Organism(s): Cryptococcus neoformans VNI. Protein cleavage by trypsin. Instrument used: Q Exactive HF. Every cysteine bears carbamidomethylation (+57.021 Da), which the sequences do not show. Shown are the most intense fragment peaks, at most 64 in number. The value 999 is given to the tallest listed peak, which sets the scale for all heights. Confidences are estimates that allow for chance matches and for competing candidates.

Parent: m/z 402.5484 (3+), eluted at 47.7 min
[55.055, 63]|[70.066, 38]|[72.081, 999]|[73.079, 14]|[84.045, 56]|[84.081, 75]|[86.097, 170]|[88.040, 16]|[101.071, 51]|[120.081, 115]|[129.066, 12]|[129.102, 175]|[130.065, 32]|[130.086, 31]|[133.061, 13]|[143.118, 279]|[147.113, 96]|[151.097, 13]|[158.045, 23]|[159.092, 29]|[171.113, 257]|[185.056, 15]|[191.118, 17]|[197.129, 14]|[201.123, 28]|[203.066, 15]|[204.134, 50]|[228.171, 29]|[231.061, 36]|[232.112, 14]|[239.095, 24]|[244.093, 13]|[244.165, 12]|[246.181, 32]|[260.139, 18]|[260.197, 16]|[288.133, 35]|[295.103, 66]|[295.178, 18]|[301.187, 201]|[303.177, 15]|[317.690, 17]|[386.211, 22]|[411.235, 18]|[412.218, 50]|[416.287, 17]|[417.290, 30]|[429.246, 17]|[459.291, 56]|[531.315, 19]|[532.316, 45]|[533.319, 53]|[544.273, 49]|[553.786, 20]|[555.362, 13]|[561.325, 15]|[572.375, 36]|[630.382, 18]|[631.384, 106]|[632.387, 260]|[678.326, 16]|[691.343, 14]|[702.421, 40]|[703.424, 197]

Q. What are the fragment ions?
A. 147.113 [y1] | 204.134 [y2] | 301.187 [y3] | 151.097 [y3^2+] | 429.246 [y4] | 544.273 [y5] | 691.343 [y6] | 553.786 [y9^2+] | 228.171 [b2] | 129.102 [y1-H2O] | 130.086 [y1-NH3] | 411.235 [y4-H2O] | 412.218 [y4-NH3] | 244.093 [int(DQ)] | 260.139 [int(TW-CO)] | 288.133 [int(TW)] | 70.066 [P immonium] | 72.081 [V immonium] | 84.045 [Q-NH3 immonium] | 84.081 [K-NH3 immonium] | 88.040 [D immonium] | 101.071 [Q immonium] | 120.081 [F immonium] | 159.092 [W immonium]

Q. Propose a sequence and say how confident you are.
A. VKTWFDQPGK
ID confidence: 99%

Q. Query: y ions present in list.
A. y1, y2, y3, y4, y5, y6 and y9.

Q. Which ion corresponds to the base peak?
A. m/z: 72.081 | Ion: V immonium | Description: the immonium ion of valine